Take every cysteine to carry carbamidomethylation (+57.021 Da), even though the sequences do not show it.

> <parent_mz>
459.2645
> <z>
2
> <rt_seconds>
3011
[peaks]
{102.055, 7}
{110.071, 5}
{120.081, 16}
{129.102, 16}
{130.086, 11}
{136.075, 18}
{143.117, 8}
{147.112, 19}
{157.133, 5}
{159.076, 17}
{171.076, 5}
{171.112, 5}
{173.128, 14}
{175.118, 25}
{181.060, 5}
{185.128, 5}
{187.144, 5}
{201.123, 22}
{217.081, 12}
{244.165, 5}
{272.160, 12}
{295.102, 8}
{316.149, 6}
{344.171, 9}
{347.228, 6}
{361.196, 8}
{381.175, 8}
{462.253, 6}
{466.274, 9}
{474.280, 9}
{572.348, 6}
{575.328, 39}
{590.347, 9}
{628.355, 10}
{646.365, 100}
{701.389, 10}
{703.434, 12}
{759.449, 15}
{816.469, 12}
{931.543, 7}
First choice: TGIATLWR
Chance of being right: 0.50
Runners-up: TGLATLWR [0.50]
Fragment matches, taking the likeliest candidate: 143.117 = internal GI-CO, 157.133 = internal IA-CO, 159.076 = b2, 171.112 = internal GI, 175.118 = y1, 185.128 = internal IA, 244.165 = a3, 272.160 = b3, 344.171 = y2-NH3, 361.196 = y2, 474.280 = y3, 575.328 = y4, 628.355 = y5-H2O, 646.365 = y5, 759.449 = y6, 816.469 = y7

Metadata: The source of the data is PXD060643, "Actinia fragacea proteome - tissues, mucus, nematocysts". Derived from Actinia fragacea. Conditions of this sample: material: nematocysts; extract: SDT buffer protein extract, trypsin digest. For digestion, trypsin was used. Instrument = Q Exactive HF.